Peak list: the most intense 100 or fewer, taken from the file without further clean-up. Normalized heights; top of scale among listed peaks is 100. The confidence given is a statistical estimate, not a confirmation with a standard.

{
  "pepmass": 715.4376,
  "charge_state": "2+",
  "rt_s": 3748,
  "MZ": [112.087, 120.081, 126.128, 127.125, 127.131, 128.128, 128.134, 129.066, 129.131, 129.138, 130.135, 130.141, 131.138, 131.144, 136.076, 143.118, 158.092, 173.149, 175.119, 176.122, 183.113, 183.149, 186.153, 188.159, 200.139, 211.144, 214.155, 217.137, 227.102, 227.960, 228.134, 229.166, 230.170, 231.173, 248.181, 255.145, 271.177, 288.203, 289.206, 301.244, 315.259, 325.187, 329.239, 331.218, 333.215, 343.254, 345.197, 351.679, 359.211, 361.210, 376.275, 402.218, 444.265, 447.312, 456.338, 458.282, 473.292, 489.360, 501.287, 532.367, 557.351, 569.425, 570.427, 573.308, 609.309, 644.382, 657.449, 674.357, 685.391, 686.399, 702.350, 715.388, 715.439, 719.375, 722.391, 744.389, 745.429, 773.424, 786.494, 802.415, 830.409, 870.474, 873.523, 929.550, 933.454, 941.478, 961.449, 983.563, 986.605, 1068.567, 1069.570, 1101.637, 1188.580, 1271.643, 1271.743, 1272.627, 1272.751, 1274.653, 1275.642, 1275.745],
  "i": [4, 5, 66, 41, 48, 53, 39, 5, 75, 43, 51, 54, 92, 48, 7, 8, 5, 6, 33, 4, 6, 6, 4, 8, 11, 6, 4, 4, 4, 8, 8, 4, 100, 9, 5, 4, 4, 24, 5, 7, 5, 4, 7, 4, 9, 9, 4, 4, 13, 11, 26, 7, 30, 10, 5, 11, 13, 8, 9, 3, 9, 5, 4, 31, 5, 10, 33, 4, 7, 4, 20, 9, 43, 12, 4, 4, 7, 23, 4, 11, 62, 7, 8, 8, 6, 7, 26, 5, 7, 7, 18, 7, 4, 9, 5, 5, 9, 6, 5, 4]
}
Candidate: (tmt)-VDLSEPLAK(tmt) 0.99
Modifications: a TMT 6/10/11-plex tag on the N-terminus and a TMT 6/10/11-plex tag on K9
Formula: C59[13C]8H114N12[15N]2O19
Monoisotopic mass: 1428.8594 Da
Explained intensity: 61%
Cleavages seen: 8 of 8
From protein: Phosphoribosylformylglycinamidine synthase (Pfas, P35421)
Peak labels: y1 at 376.275; y2 at 447.312; y4 at 657.449; y5 at 786.494; y6 at 873.523; y7 at 986.605; y8 at 1101.637; b1 at 329.239; b2 at 444.265; b3 at 557.351; b4 at 644.382; b5 at 773.424; b6 at 870.474; b7 at 983.563; a1 at 301.244; a5 at 745.429; prec^2 at 715.439; tag ion at 230.170; reporter ion at 126.128; reporter ion at 127.125; reporter ion at 127.131; reporter ion at 128.128; reporter ion at 128.134; reporter ion at 129.131; reporter ion at 129.138; reporter ion at 130.135; reporter ion at 130.141; reporter ion at 131.138; reporter ion at 131.144; tag ion 13C at 231.173

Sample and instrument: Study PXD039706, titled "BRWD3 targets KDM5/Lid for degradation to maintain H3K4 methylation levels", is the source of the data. Species sampled: Drosophila melanogaster. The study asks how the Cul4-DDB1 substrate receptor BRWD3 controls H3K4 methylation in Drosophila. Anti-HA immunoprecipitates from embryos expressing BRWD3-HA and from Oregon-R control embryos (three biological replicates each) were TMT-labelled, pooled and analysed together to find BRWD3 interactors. Sample conditions: material: embryos; time: 18-24 h after egg laying; extract: anti-HA immunoprecipitation; mixed conditions: BRWD3-HA IP and Oregon-R control IP, 3 replicates each. enzyme=trypsin. Instrument: Orbitrap Fusion, HCD.